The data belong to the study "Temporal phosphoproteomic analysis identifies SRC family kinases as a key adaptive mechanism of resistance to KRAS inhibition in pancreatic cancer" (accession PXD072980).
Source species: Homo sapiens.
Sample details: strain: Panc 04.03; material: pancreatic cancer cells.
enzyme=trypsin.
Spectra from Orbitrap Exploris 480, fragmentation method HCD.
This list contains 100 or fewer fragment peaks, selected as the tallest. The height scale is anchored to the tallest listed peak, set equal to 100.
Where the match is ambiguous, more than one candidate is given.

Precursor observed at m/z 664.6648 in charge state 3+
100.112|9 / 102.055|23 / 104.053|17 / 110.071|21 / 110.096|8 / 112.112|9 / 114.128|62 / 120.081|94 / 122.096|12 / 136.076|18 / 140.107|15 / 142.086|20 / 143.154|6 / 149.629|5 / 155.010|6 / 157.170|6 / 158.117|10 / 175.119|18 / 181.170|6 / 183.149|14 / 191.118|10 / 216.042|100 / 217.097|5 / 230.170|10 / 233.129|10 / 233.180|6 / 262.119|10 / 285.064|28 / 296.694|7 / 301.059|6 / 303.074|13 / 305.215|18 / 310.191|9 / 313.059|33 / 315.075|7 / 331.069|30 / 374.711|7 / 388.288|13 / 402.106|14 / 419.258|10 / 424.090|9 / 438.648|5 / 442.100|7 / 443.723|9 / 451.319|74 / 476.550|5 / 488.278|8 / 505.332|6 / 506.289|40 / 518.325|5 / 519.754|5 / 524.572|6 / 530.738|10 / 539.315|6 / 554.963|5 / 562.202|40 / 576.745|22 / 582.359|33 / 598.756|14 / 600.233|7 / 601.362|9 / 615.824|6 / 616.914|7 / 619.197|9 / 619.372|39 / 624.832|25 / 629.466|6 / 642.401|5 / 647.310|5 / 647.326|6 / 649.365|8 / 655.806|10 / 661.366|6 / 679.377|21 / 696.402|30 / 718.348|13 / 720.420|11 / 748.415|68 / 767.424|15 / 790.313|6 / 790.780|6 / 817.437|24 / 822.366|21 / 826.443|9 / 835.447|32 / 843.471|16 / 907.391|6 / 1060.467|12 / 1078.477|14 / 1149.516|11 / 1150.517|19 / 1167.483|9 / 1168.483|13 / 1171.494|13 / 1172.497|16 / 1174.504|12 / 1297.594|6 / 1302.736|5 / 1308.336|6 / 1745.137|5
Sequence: [TMTpro]-NSLESY[Phospho]AFNMK[TMTpro], 99%
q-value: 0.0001
Protein: Heat shock cognate 71 kDa protein (HSPA8, P11142)
Precursor neutral mass: 1990.973 Da
Annotated peaks: {"451.319": "y1", "582.359": "y2", "696.402": "y3", "843.471": "y4", "419.258": "b1", "506.289": "b2", "619.372": "b3", "748.415": "b4", "835.447": "b5", "1078.477": "b6", "1149.516": "b7", "679.377": "y3-NH3", "826.443": "y4-NH3", "488.278": "b2-H2O", "601.362": "b3-H2O", "817.437": "b5-H2O", "1060.467": "b6-H2O", "720.420": "a4", "402.106": "internal-SY[Phospho]A", "102.055": "immonium E", "104.053": "immonium M", "120.081": "immonium F", "136.076": "immonium Y", "216.042": "immonium Y(ph)", "305.215": "cleaved tag"}